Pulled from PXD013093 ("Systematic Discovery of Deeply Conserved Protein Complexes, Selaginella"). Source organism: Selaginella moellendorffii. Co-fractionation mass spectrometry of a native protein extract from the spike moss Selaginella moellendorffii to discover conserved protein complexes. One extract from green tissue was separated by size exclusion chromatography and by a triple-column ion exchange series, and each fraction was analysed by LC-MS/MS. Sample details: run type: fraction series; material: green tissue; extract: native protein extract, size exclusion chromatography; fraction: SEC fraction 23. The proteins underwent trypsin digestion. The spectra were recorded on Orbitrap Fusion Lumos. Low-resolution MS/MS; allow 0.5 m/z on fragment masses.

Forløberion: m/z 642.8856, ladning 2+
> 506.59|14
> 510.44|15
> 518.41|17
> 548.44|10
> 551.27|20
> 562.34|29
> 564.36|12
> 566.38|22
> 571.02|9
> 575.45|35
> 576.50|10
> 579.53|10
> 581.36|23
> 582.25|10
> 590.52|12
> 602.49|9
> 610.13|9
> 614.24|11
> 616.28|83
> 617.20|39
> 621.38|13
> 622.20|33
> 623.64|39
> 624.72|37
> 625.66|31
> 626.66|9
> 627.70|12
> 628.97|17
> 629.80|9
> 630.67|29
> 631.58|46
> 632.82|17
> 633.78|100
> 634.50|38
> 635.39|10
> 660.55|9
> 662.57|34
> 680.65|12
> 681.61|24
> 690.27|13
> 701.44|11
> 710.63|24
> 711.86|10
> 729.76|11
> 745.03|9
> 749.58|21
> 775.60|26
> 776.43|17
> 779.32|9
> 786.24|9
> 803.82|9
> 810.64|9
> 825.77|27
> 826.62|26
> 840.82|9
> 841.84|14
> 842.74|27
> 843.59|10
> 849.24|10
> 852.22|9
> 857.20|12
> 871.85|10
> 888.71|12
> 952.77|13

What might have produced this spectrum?
LAVLLLSGGQGTR (confidence 99%)

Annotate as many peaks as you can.
parent-H2O(2+) (633.78), b6 (623.64), y6 (575.45), y7 (662.57), y8 (775.60), b7 (710.63), y5 (518.41), y8 iso1 (776.43), b5 (510.44), b10 (952.77), y9 (888.71), y6 iso1 (576.50)